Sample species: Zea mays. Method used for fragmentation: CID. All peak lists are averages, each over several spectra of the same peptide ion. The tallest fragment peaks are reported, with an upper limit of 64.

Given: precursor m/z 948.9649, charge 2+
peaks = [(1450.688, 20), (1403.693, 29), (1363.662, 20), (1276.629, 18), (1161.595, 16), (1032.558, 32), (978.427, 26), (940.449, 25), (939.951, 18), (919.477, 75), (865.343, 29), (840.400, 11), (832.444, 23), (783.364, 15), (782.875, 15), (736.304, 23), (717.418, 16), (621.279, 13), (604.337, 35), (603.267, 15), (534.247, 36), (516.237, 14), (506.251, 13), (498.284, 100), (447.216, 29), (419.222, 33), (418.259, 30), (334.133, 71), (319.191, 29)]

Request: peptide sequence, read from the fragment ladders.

The precursor is at m/z 948.9649, its charge is 2+, and its neutral mass is 1895.915 Da.

y series from the C-terminal end, starting value H2O + H+ (19.018):
y ion 319.191: +300.173 = a gap (residues unknown)
y ion 418.259: +99.068 = V
y ion 604.337: +186.078 = W
y ion 717.418: +113.081 = L/I
y ion 832.444: +115.026 = D
y ion 919.477: +87.033 = S
y ion 1032.558: +113.081 = L/I
y ion 1161.595: +129.037 = E
y ion 1276.629: +115.034 = D
y ion 1363.662: +87.033 = S
y ion 1450.688: +87.026 = S
What is left from the last y ion to MH+: 446.23 = a gap (residues unknown)

b series, N-terminal residue first, counted from a proton (1.007):
b ion 334.133: +333.126 = possibly M(+15.99) + W
b ion 447.216: +113.083 = L/I
b ion 534.247: +87.031 = S
b ion 621.279: +87.032 = S
b ion 736.304: +115.025 = D
b ion 865.343: +129.039 = E
b ion 978.427: +113.084 = L/I

These singly charged ions give only part of the sequence: {333.126}LSSDELSDLWV{300.173}. Each L may be isoleucine.

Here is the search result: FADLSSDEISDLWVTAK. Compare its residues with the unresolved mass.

The gap of 333.126 is FAD, calculated 333.132.
The gap of 300.173 is TAK, calculated 300.180.
Calculated mass 1895.915 Da; observed 1895.915 Da.

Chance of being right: 0.99
Ions assigned: {"y3": 319.191, "y4": 418.259, "y5": 604.337, "y6": 717.418, "y7": 832.444, "y8": 919.477, "y9": 1032.558, "y10": 1161.595, "y11": 1276.629, "y12": 1363.662, "y13": 1450.688, "b3": 334.133, "b4": 447.216, "b5": 534.247, "b6": 621.279, "b7": 736.304, "b8": 865.343, "b9": 978.427, "b5-H2O": 516.237, "b6-H2O": 603.267, "a4": 419.222, "a5": 506.251, "precursor-H2O++": 939.951, "precursor-H2O++ M+1": 940.449}